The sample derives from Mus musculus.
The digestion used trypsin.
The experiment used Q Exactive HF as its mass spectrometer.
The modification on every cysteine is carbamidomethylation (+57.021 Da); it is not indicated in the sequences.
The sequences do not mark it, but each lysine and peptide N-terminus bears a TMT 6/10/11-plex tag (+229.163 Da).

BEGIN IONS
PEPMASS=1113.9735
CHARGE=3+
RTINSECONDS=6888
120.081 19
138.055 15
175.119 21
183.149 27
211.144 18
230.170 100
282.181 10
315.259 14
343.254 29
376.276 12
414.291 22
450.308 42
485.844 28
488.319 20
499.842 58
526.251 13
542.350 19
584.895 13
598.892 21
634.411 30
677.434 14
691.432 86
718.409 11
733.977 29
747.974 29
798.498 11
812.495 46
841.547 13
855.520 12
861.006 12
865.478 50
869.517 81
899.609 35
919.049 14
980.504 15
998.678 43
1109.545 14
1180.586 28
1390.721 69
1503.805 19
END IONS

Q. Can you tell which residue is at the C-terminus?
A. That is arginine (R).

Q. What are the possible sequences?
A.
1. LAQKVPTANLENVLPLAEDFTEILSR, 99%

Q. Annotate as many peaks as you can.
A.
  230.170 cleaved tag
  691.432 b9^2+
  869.517 b12^2+
  1390.721 y12
  499.842 b5^2+
  865.478 y7
  812.495 b11^2+
  998.678 b5
  450.308 b4^2+
  899.609 b4
  634.411 b8^2+
  343.254 b1
  747.974 b10^2+
  1180.586 y10
  183.149 int(LP-CO)
  414.291 b2
  175.119 y1
  598.892 b7^2+
  488.319 y4
  120.081 Imm-F
  1503.805 y13
  542.350 b3
  211.144 int(LP)
  980.504 y8
  919.049 b13^2+
  315.259 a1
  1109.545 y9
  526.251 int(PLAED)
  861.006 b12-NH3^2+
  718.409 y6
  282.181 int(PLA)

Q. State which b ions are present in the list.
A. b1, b2, b3, b4, b5, b7, b8, b9, b10, b11, b12 and b13.

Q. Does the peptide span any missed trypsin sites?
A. 1, after K4.